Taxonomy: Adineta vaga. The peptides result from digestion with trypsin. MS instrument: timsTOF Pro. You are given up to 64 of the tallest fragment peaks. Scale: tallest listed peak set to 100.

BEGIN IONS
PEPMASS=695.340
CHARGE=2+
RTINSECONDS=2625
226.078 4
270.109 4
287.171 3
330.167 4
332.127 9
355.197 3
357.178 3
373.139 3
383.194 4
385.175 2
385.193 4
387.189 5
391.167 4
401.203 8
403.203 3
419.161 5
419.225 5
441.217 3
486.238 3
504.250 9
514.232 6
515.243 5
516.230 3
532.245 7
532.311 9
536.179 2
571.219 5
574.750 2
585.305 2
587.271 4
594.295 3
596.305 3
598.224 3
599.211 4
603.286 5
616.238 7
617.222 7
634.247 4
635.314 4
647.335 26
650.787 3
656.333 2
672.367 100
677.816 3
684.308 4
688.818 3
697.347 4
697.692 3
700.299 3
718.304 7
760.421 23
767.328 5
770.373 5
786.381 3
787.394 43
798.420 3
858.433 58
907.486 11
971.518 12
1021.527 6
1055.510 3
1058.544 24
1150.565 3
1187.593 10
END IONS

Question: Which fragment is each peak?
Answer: 330.167 internal ESL; 332.127 b3; 385.175 internal PSAE; 385.193 y7-H2O²⁺; 387.189 internal SLAD; 391.167 a4; 401.203 internal AESL; 419.161 b4; 504.250 a5; 514.232 b5-H2O; 532.245 b5; 585.305 y11-H2O²⁺; 594.295 y11²⁺; 603.286 b6; 672.367 y6; 700.299 b7-H2O; 718.304 b7; 770.373 y7-NH3; 787.394 y7; 858.433 y8; 971.518 y9; 1058.544 y10; 1187.593 y11

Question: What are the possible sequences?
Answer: MAESLADPSAEIR, 99%

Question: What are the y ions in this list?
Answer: y6, y7, y8, y9, y10 and y11.

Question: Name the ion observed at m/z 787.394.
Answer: That peak, m/z 787.394, is y7: the last 7 residues (DPSAEIR), charge 1+.

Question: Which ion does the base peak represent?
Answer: Peak at m/z 672.367, assigned y6: the last 6 residues (PSAEIR), charge 1+.

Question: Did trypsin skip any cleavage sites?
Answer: None were missed.